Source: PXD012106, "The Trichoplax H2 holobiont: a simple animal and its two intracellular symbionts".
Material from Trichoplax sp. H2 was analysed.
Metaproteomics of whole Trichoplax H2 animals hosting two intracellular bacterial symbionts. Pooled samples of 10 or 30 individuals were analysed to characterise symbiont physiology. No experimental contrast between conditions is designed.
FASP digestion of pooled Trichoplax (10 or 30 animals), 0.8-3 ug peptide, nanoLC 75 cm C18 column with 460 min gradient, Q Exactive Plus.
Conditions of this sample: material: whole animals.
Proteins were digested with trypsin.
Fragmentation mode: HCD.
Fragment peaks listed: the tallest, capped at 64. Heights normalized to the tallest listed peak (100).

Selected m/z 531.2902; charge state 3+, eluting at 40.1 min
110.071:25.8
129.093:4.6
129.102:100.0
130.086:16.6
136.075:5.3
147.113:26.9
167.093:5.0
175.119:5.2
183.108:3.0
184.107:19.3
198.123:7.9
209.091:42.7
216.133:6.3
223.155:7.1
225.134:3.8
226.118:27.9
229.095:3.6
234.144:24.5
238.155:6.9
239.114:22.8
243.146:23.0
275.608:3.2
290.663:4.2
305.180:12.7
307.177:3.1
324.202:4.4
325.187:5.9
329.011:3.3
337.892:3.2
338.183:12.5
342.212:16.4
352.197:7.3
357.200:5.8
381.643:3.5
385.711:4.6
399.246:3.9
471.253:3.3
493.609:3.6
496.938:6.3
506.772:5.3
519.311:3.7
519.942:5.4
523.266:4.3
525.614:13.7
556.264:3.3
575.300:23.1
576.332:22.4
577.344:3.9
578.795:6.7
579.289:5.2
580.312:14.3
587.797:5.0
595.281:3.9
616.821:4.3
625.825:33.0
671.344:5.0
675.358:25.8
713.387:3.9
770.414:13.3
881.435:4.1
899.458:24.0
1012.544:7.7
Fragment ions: 147.113 = y1 +K; 234.144 = y2 +S; 305.180 = y3 +A; 519.311 = y5 +TI; 576.332 = y6 +G; 713.387 = y7 +H; 357.200 = y7^2+; 770.414 = y8 +G; 385.711 = y8^2+; 899.458 = y9 +E; 1012.544 = y10 +I; 506.772 = y10^2+; 575.300 = y11^2+ +H; 625.825 = y12^2+ +T; 675.358 = y13^2+ +V; 243.146 = b2 +NK; 342.212 = b3 +V; 580.312 = b5 +TH; 290.663 = b5^2+; 587.797 = b11^2+; 129.102 = y1-H2O; 130.086 = y1-NH3; 216.133 = y2-H2O; 881.435 = y9-H2O; 616.821 = y12-H2O^2+; 225.134 = b2-H2O; 226.118 = b2-NH3; 324.202 = b3-H2O; 325.187 = b3-NH3; 578.795 = b11-H2O^2+; 579.289 = b11-NH3^2+; 671.344 = b13-NH3^2+; 525.614 = parent-NH3^3+; 239.114 = TH internal; 338.183 = VTH internal; 352.197 = THI internal; 110.071 = imm. H
Proposed sequence: NKVTHIEGHGTIASK (0.99)
PTMs: none
Formula: C68H114N22O22
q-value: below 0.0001
Stretches of unproven order: N1-K2